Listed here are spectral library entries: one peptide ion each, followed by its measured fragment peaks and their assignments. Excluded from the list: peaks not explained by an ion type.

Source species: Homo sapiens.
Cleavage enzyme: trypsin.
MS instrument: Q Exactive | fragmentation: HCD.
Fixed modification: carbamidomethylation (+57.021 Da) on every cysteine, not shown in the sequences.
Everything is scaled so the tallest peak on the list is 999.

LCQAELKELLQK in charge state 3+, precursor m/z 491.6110
<peaks>
257.162 219 y2-H2O
258.145 401 y2-NH3
274.122 233 b2
275.171 244 y2
591.352 426 y10-H2O(2+)
591.849 572 y10-NH3(2+)
600.358 235 y10(2+)
630.387 267 y5
671.852 454 y11-NH3(2+)
680.369 999 y11(2+)
758.480 216 y6
1071.644 271 y9
</peaks>
Estimated probability: 99%

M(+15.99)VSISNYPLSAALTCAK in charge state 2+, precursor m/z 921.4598
<peaks>
183.113 61 b2-CH4SO
201.124 81 y2-NH3
219.116 399 a2
247.111 338 b2
270.145 62 b3-CH4SO
316.133 274 b3-H2O
334.144 207 b3
378.181 92 y3
429.217 172 b4-H2O
479.228 182 y4
592.317 89 y5
663.351 138 y6
734.385 69 y7
794.338 78 b7-NH3
811.366 119 b7
821.419 158 y8
1031.557 999 y10
1194.628 221 y11
1308.664 197 y12
1378.676 98 y13-NH3
1395.699 489 y13
1508.790 102 y14
1595.818 206 y15
</peaks>
Estimated probability: 99%